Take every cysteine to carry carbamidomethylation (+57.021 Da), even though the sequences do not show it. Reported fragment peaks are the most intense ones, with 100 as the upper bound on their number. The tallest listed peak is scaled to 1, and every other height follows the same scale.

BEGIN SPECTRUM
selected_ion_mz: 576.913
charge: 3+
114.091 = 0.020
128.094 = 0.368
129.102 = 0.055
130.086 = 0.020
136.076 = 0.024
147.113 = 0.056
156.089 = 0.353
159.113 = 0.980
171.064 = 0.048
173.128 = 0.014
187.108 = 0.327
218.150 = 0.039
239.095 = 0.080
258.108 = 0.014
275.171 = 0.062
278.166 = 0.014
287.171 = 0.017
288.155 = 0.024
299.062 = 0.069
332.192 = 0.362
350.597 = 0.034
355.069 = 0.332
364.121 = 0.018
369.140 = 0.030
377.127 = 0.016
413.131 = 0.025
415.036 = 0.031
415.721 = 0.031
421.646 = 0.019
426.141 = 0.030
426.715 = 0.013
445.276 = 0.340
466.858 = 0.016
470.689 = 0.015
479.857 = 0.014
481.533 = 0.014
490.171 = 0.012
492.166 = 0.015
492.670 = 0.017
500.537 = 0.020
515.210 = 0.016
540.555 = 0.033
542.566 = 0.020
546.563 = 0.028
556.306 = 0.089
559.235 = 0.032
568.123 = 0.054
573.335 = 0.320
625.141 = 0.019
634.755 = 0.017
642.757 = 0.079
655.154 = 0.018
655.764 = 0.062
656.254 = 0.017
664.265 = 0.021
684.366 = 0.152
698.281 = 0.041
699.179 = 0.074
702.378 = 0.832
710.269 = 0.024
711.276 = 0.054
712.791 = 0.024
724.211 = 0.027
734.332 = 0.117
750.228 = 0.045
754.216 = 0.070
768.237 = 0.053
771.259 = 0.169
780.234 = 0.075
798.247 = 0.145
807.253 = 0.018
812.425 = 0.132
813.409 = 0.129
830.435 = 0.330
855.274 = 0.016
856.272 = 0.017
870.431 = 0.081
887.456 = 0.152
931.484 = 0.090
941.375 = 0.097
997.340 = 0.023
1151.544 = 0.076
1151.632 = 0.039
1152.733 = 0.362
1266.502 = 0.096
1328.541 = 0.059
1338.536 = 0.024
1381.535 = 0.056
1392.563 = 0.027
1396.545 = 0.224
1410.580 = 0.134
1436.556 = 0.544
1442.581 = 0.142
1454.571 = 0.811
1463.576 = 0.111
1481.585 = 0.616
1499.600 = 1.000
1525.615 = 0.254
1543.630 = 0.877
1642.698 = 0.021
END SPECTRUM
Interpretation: SVTNEDVTQEQLGGAK with an iron(III) ion in place of three protons (+52.911 Da); the site is not settled
Estimated confidence: 90%
Lower-ranked matches: -
Species: Mus musculus
Assigned peaks:
- 147.113: y(1)
- 218.150: y(2)
- 275.171: y(3)
- 332.192: y(4)
- 445.276: y(5)
- 573.335: y(6)
- 287.171: y(6)^2
- 702.378: y(7)
- 830.435: y(8)
- 415.721: y(8)^2
- 931.484: y(9)
- 664.265: y(12)^2
- 187.108: b(2)
- 288.155: b(3)
- 699.179: b(6)
- 798.247: b(7)
- 1454.571: b(13)
- 129.102: y(1)-H2O
- 130.086: y(1)-NH3
- 556.306: y(6)-NH3
- 684.366: y(7)-H2O
- 812.425: y(8)-H2O
- 813.409: y(8)-NH3
- 780.234: b(7)-H2O
- 1436.556: b(13)-H2O
- 159.113: a(2)
- 258.108: internal QE

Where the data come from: The sample under study is from Mus musculus. The sample: material: CD4+ effector T cells; extract: Strep-Tactin affinity purification of PD-1 complexes. Peptides were generated by digestion with trypsin. Measurements were performed with Orbitrap Fusion Lumos as the instrument. Peaks come from MaxQuant's processed lists, in which most multiply charged fragments are given as 1+.